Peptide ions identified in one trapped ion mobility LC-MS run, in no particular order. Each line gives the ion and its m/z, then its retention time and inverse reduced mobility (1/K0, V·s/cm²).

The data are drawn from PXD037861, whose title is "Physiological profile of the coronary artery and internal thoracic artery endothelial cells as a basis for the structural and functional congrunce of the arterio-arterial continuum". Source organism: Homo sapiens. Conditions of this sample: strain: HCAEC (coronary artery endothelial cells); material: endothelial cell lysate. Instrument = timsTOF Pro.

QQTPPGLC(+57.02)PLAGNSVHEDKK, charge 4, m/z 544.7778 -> 1/K0 0.855, RT 15.5 min
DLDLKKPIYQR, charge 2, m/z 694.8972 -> 1/K0 1.028, RT 16.2 min
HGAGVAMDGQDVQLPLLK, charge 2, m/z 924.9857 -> 1/K0 1.145, RT 28.8 min
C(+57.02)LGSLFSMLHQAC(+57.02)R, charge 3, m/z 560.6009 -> 1/K0 0.901, RT 33.1 min